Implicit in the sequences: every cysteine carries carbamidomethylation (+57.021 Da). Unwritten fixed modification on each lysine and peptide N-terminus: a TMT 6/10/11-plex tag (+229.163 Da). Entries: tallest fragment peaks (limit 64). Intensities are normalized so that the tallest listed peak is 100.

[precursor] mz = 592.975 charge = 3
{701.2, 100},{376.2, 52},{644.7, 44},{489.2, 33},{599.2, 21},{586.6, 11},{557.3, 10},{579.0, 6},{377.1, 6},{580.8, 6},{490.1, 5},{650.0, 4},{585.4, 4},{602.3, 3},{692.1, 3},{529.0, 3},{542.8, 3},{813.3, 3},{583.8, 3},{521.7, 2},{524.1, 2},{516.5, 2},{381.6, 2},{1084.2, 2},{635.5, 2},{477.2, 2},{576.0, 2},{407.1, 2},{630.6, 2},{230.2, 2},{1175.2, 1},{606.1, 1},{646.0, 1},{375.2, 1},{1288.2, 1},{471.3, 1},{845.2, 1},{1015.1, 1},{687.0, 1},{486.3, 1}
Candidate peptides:
#1 MYASMSDCLIK, 99%
Chemical formula: C71[13C]8H131N15[15N]2O22S3
Monoisotopic mass: 1775.9026 Da
Matched intensity: 77%
Bonds covered: 5 of 10
Source protein: Mitochondrial glutamate carrier 1 (Slc25a22, Q9D6M3)
Species: Mus musculus
Neutral mass: 1775.903 Da
Stretches of unproven order: M1-Y2, A3-M5, S6-C8
Interpreted peaks:
{701.2, 100} "b10++",{376.2, 52} "y1",{644.7, 44} "b9++",{489.2, 33} "y2",{599.2, 21} "?",{586.6, 11} "p-H2O+++",{557.3, 10} "?",{579.0, 6} "b8-H2O++",{377.1, 6} "y1 isotope",{580.8, 6} "?",{490.1, 5} "y2 isotope",{650.0, 4} "?",{585.4, 4} "y3-NH3",{602.3, 3} "y3",{692.1, 3} "b10-H2O++",{529.0, 3} "?",{542.8, 3} "?",{813.3, 3} "b5",{583.8, 3} "?",{521.7, 2} "?",{524.1, 2} "b2",{516.5, 2} "?",{381.6, 2} "?",{1084.2, 2} "?",{635.5, 2} "?",{477.2, 2} "?",{576.0, 2} "?",{407.1, 2} "?",{630.6, 2} "?",{230.2, 2} "?",{1175.2, 1} "?",{606.1, 1} "?",{646.0, 1} "?",{375.2, 1} "?",{1288.2, 1} "?",{471.3, 1} "?",{845.2, 1} "?",{1015.1, 1} "?",{687.0, 1} "?",{486.3, 1} "?"

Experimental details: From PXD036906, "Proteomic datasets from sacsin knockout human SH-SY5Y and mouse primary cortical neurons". Source species: Mus musculus. The digesting enzyme was trypsin. Fragmentation | CID. Fragment m/z values are accurate only to about 0.5.